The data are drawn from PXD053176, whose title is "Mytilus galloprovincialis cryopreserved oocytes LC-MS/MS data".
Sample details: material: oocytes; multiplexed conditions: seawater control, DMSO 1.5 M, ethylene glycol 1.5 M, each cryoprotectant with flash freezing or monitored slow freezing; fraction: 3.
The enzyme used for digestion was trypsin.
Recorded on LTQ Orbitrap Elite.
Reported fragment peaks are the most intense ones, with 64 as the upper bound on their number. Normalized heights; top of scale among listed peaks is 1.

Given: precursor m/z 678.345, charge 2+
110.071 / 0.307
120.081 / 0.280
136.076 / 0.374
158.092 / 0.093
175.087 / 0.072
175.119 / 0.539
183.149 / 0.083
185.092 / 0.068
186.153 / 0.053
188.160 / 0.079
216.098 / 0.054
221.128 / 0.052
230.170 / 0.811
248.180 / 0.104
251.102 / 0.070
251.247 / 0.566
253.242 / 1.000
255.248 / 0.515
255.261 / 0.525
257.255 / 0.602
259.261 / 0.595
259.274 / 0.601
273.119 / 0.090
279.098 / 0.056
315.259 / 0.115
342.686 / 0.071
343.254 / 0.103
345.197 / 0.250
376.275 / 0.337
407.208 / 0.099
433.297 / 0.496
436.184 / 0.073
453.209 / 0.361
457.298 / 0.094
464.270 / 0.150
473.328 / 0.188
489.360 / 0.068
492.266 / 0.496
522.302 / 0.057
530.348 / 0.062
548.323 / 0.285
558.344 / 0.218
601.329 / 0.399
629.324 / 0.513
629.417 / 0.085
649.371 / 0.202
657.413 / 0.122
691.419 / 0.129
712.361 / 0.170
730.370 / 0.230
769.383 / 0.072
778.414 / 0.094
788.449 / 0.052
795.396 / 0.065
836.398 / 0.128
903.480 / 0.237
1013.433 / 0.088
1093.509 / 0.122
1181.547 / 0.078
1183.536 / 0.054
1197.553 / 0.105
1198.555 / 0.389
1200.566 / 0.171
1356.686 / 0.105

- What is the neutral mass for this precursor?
  It is 1354.675 Da, since (m/z − 1.00728) × 2 gives that value.

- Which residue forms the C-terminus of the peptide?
  That is arginine (R).

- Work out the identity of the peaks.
  136.076 imm. Y, 158.092 y1-NH3, 175.119 y1, 230.170 whole tag, 273.119 y2-NH3, 315.259 a1, 343.254 b1, 436.184 y3-NH3, 453.209 y3, 457.298 b2, 530.348 a3, 558.344 b3, 629.417 a4, 657.413 b4, 788.449 b5, 903.480 b6, 1013.433 y8

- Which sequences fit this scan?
  [+229.1629]-LNTVMDYDR (99%)